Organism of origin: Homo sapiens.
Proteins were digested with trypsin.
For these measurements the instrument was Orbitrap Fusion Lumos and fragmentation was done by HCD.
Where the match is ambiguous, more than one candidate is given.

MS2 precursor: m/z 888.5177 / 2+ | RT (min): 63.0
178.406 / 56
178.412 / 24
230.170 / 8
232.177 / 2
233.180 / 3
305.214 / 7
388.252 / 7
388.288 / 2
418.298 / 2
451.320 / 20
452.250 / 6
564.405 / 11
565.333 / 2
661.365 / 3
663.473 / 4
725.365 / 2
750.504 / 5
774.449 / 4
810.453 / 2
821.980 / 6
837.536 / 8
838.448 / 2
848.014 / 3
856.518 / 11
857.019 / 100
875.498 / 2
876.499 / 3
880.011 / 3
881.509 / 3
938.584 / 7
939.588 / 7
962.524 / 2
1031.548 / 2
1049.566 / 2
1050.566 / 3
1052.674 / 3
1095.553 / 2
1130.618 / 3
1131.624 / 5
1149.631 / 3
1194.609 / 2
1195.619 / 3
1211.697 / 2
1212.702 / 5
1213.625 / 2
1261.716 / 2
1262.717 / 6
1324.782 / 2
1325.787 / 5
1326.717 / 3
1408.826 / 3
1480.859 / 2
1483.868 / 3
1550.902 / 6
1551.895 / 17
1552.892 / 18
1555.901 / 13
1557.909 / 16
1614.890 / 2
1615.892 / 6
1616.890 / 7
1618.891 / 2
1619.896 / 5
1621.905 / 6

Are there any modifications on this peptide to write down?
Yes, it carries a TMTpro tag on the N-terminus, oxidation on M1, carbamidomethylation on C3 and a TMTpro tag on K10.

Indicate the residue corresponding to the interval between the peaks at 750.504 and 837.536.
They sit 87.032 apart, and that matches serine (S) (residue mass 87.032).

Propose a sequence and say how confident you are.
[TMTpro]-M[Oxidation]LC[Carbamidomethyl]LTSSVLK[TMTpro] (prob. 99%)

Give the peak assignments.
[(451.320, "y1"), (856.518, "precursor-CH4SO^2"), (564.405, "y2"), (837.536, "y5"), (305.214, "tag ion"), (939.588, "y6 M+1"), (938.584, "y6"), (452.250, "b1"), (750.504, "y4"), (663.473, "y3"), (774.449, "b4-CH4SO"), (661.365, "b3-CH4SO"), (880.011, "precursor-NH3^2"), (565.333, "b2"), (725.365, "b3"), (962.524, "b6-CH4SO"), (838.448, "b4"), (1324.782, "y9"), (1261.716, "b9-CH4SO"), (1049.566, "b7-CH4SO"), (1211.697, "y8"), (810.453, "a4"), (1194.609, "b8-H2O"), (1095.553, "b7-H2O"), (875.498, "b5-CH4SO")]

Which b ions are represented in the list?
b1, b2, b3 and b4.

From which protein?
Sepiapterin reductase (SPR, P35270), residues 131 to 140.

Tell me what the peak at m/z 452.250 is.
The peak at m/z 452.250 belongs to b1, i.e. the first residue (M), charge 1+.

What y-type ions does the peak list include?
y1, y2, y3, y4, y5, y6, y8 and y9.